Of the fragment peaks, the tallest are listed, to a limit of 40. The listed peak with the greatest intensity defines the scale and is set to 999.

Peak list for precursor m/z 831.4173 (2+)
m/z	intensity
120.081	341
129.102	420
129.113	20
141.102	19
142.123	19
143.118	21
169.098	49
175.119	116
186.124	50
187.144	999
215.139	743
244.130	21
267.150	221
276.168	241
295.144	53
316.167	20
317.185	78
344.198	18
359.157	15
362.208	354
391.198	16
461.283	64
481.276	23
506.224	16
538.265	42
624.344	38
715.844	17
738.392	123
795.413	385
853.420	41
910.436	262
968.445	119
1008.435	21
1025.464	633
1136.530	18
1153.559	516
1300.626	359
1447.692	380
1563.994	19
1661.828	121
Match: TIFFKDDGNYK(cam)TR, probability 90%
Mods: carbamidomethylation on K11
Calculated monoisotopic mass: 1660.8209 Da
Precursor mass error: -0.5 ppm
Explained intensity: 88%
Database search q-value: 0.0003
Protein: Green fluorescent protein (GFP, P42212)
Taxon: Aequorea victoria
Marked peaks:
120.081	341	immonium F
129.102	420	?
129.113	20	immonium R
141.102	19	?
142.123	19	?
143.118	21	?
169.098	49	?
175.119	116	y1
186.124	50	?
187.144	999	a2
215.139	743	b2
244.130	21	int KD
267.150	221	int FF-CO
276.168	241	y2
295.144	53	int FF
316.167	20	?
317.185	78	?
344.198	18	b3-H2O
359.157	15	int KDD
362.208	354	b3
391.198	16	int FKD
461.283	64	y3
481.276	23	?
506.224	16	int FKDD
538.265	42	int FFKD
624.344	38	y4
715.844	17	y11-NH3(2+)
738.392	123	y5
795.413	385	y6
853.420	41	?
910.436	262	y7
968.445	119	?
1008.435	21	y8-NH3
1025.464	633	y8
1136.530	18	y9-NH3
1153.559	516	y9
1300.626	359	y10
1447.692	380	y11
1563.994	19	?
1661.828	121	precursor

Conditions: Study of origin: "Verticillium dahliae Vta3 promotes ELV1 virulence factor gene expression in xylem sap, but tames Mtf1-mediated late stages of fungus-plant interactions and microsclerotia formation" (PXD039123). Derived from Verticillium dahliae JR2. Conditions of this sample: strain: JR2; material: mycelium; medium: potato dextrose medium; time: 5 days growth; extract: GFP-Trap pull-down eluate. The peptides result from digestion with trypsin. For these measurements the instrument was Q Exactive HF. Fragment m/z values are singly charged equivalents where a charge could be assigned, and as recorded otherwise.